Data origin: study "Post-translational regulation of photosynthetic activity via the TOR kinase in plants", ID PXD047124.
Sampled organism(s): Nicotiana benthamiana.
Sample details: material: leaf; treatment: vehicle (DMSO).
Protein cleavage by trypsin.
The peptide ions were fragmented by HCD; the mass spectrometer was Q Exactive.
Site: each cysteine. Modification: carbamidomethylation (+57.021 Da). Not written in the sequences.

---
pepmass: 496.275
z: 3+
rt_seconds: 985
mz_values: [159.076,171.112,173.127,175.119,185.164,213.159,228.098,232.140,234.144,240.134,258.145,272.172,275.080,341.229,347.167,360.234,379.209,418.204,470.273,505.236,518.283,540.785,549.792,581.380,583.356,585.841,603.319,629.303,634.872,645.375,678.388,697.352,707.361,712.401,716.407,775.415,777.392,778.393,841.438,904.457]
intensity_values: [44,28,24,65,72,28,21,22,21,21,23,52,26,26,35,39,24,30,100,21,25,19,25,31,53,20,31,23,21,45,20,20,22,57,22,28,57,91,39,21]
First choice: RLAELEEKELEK
Match probability: 99%
PTMs: none | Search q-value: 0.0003 | Stretches of unproven order: R1-A3, L10-K12
Peak identities: 518.283 (y4) | 775.415 (y6) | 904.457 (y7) | 341.229 (b3) | 470.273 (b4) | 583.356 (b5) | 712.401 (b6) | 841.438 (b7) | 549.792 (b9^2) | 258.145 (y2-H2O) | 379.209 (y6-H2O^2) | 540.785 (b9-H2O^2)